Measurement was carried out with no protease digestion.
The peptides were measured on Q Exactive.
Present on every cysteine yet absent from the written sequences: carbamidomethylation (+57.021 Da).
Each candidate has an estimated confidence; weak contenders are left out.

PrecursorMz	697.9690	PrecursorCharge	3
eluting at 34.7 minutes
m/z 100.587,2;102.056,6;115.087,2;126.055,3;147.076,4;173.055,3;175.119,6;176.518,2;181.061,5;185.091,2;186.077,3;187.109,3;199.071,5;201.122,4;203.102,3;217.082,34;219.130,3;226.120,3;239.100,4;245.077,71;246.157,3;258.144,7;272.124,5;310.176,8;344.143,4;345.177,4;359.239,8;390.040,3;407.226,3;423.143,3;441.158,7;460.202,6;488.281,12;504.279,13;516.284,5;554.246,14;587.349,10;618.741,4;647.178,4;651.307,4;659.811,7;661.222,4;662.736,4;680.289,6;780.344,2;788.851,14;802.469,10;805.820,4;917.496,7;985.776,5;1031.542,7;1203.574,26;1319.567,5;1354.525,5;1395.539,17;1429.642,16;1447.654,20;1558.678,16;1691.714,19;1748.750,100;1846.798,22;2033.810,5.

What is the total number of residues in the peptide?
Residue count: 19.

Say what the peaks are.
y1 +R 175.12
y2 +A 246.16
y3 +L 359.24
y4 +E 488.28
y5 +V 587.35
y7 +SK 802.47
y8 +D 917.50
y9 +N 1031.54
y9++ 516.28
y11 +GD 1203.57
y12++ +D 659.81
y13 +E 1447.65
y14++ +E 788.85
y15 +D 1691.71
y16 +G 1748.75
b2 +DE 245.08
b3 +V 344.14
y12-NH3++ 651.31
y13-H2O 1429.64
y14-H2O 1558.68
y14-NH3++ 780.34
a2 217.08
int. GD 173.06
int. VGD 272.12
imm E 102.06

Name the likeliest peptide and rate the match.
DEVGDEEDGDNDSKVELAR
Confidence in the match: confident
Next best: n/a

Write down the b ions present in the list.
b2 and b3.

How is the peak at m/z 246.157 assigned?
The ion observed at m/z 246.157 is y2. It represents the last 2 residues (AR), charge 1+.

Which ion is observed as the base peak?
Ion: y16. m/z: 1748.750. Corresponds to the last 16 residues (GDEEDGDNDSKVELAR), charge 1+.